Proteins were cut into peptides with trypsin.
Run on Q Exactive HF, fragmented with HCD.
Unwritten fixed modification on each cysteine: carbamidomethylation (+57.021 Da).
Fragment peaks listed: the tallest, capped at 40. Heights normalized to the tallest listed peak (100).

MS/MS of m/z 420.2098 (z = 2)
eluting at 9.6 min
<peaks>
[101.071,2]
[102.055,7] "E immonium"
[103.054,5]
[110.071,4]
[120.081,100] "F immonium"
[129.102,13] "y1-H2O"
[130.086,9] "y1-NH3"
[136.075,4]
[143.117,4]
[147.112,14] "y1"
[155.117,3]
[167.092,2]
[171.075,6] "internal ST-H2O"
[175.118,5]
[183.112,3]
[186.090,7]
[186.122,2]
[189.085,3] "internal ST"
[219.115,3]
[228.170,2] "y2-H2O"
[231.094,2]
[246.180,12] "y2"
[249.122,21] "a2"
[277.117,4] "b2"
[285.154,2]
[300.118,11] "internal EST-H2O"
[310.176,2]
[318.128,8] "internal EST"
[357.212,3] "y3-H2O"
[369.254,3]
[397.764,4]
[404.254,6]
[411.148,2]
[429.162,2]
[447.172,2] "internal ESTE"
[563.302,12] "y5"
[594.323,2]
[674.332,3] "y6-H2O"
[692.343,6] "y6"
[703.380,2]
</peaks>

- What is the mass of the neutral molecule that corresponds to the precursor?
  (m/z − 1.00728) × 2 = 838.405 Da.

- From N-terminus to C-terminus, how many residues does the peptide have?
  Its length is 7 residues.

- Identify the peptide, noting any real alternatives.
  - FESTEVK, probability 0.95

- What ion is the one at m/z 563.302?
  The ion observed at m/z 563.302 is y5. It represents the last 5 residues (STEVK), charge 1+.

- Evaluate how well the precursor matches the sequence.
  The theoretical value, m/z 420.2109, yields a relative error of -2.6 ppm.